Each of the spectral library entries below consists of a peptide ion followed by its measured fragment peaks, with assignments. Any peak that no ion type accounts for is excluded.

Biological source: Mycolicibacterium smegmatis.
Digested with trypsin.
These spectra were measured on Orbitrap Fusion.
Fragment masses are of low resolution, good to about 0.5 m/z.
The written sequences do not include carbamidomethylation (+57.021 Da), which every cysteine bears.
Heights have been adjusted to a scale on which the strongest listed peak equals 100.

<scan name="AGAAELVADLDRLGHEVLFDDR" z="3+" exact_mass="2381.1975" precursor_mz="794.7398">
<peak_mz>129.1 175.1 200.1 243.2 271.2 290.2 400.2 513.3 679.1 764.5 850.7 877.2 886.2 926.7 935.5 992.3 1056.8 1092.2</peak_mz>
<RelativeIntensity>12 29 36 17 14 56 13 11 30 9 29 7 100 5 38 75 54 21</RelativeIntensity>
<annotation>"b2" "y1" "b3" "a4" "b4" "y2" "b5" "b6" "y11^2" "y6" "y14^2 or b17-H2O^2" "y15-H2O^2" "y15^2" "y16-H2O^2" "y16^2" "y17^2" "y18^2" "y19^2"</annotation>
</scan>
Confidence: 99%

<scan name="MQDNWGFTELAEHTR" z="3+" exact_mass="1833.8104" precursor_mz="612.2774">
<peak_mz>159.1 175.2 260.1 357.1 413.2 428.2 726.4 730.8 956.5</peak_mz>
<RelativeIntensity>100 50 20 41 36 21 28 23 41</RelativeIntensity>
<annotation>"imm(W)" "y1" "b2" "b3-H2O" "y3" "y7^2" "y6" "y12^2" "y8"</annotation>
</scan>
Confidence: 99%

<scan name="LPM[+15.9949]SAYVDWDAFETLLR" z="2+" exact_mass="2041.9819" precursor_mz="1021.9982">
<peak_mz>175.1 183.1 211.1 288.1 427.2 488.2 498.2 502.3 516.2 631.4 679.3 778.4 849.5 850.5 964.6 965.6 1150.6 1151.6 1265.6 1364.6</peak_mz>
<RelativeIntensity>45 38 31 27 30 36 32 92 48 36 32 31 87 46 50 67 82 72 100 44</RelativeIntensity>
<annotation>"y1" "a2" "b2" "y2" "b4-H2O" "a5" "b5-H2O" "y4" "b5" "y5" "b6" "b7 or y6" "y7" "y7 M+1" "y8" "y16^2" "y9" "y9 M+1" "y10" "y11"</annotation>
</scan>
Confidence: 99%